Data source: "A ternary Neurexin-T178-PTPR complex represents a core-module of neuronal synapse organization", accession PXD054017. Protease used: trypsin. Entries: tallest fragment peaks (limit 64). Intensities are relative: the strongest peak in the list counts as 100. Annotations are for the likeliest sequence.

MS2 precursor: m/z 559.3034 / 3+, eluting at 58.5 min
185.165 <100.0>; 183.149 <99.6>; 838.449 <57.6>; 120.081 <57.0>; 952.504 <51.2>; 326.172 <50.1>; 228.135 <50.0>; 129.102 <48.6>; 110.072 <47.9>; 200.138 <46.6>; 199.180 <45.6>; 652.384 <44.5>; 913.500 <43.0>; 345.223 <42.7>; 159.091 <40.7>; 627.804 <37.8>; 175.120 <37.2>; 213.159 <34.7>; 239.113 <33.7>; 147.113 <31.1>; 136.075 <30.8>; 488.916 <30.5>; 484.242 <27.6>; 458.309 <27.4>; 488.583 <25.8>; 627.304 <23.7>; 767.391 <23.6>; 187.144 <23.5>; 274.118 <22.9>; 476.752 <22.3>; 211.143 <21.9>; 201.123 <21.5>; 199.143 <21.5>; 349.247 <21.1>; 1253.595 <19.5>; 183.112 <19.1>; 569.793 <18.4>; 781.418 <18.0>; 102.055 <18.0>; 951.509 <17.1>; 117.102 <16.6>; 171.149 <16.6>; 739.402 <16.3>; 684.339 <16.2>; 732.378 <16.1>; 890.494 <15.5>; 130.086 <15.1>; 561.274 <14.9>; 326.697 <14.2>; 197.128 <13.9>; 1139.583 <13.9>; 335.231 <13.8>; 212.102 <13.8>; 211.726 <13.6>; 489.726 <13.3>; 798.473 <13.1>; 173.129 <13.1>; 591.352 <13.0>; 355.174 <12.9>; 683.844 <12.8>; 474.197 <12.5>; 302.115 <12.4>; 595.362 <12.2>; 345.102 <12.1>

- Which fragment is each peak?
    102.055 Imm-E
  110.072 Imm-H
  159.091 Imm-W
  175.120 y1
  185.165 a2
  213.159 b2
  326.172 int PLD
  326.697 y6^2
  345.223 y3
  458.309 y4
  476.752 y9^2
  488.583 y13^3
  488.916 y13^3 13C
  561.274 y10-17^2
  569.793 y10^2
  595.362 y5
  627.304 y11^2
  652.384 y6
  683.844 y12^2
  684.339 y12^2 13C
  732.378 y13^2
  781.418 y7
  838.449 b7
  952.504 y9
  1253.595 y11

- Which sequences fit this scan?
  IVPLDWNGEGHIGLR
Certainty: 99%